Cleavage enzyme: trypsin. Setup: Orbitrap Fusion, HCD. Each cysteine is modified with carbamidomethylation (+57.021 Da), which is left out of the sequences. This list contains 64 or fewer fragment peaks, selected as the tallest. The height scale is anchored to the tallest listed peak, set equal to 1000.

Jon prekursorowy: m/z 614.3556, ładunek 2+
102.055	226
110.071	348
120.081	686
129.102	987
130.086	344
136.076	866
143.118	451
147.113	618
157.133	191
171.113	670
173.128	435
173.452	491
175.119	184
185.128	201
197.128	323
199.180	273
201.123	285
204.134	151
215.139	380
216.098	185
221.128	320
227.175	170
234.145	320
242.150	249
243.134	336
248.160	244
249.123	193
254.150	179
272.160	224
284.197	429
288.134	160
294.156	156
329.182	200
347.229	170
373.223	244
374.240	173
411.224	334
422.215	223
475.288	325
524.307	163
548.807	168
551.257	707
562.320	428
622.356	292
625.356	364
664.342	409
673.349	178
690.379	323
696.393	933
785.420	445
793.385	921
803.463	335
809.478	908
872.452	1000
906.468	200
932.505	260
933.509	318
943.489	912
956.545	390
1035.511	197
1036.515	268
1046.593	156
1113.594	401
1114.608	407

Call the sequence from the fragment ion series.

Since the precursor at m/z 614.3556 has charge 2+, its neutral mass is 1226.697 Da.

y series | from C-terminus | start H2O + H+ (19.018):
y1 147.113: +128.095 = K
y2 248.160: +101.047 = T
y3 411.224: +163.064 = Y
y4 524.307: +113.083 = L/I
y5 625.356: +101.049 = T
y6 696.393: +71.037 = A
y7 809.478: +113.085 = L/I
y8 956.545: +147.067 = F
y10 1114.608: +158.063 = a mass that would fit A + S, or G + T
Between the last y ion and the whole peptide (MH+): 113.10 = L/I

b-ion series, N-terminus onward, starting at 1.007 (a proton):
b2 171.113: +170.106 = a mass that would fit A + V, or G + L/I
b3 272.160: +101.047 = T

From b 171.113, y 1114.608 and the neutral mass: 57.01 = G

Sequence matched: LGTFLATLYTK (theoretical mass 1226.691 Da). The steps do not tell L from I, so the letters chosen there are not shown by the ladders.

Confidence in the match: 0.99
Fragment matches:
147.113 → y(1)
248.160 → y(2)
411.224 → y(3)
524.307 → y(4)
625.356 → y(5)
696.393 → y(6)
809.478 → y(7)
956.545 → y(8)
1114.608 → y(10)
171.113 → b(2)
272.160 → b(3)
129.102 → y(1)-H2O
130.086 → y(1)-NH3
548.807 → y(10)-H2O++
254.150 → b(3)-H2O
143.118 → a(2)
120.081 → immonium F
136.076 → immonium Y